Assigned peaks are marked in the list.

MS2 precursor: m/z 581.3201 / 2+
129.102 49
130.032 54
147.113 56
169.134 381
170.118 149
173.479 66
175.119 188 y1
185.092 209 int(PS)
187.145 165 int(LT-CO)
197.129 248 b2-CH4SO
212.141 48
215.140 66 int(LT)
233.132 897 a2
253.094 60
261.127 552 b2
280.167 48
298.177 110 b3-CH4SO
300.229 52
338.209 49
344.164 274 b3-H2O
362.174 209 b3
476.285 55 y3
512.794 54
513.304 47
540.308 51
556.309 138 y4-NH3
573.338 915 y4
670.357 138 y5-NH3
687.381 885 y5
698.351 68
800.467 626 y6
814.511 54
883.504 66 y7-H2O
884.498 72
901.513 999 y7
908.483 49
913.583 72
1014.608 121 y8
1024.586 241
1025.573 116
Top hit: M[Oxidation]LTINPSK[hydroxyisobutyryl]R, probability 90%
PTMs: oxidation on M1 and hydroxyisobutyrylation on K8; Monoisotopic mass: 1160.6223 Da; Mass error: +2.8 ppm; Protein: Calcium/calmodulin-dependent protein kinase type II subunit alpha (Camk2a, P11798); Location: 251-259; Taxon: Mus musculus; Neutral mass: 1160.626 Da; Stretches of unproven order: S7-K8

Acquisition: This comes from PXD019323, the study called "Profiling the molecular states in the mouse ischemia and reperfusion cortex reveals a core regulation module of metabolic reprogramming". The sample was sourced from Mus musculus. The peptides come from proteins digested with trypsin. Spectra were acquired by HCD fragmentation; the instrument was Q Exactive Plus.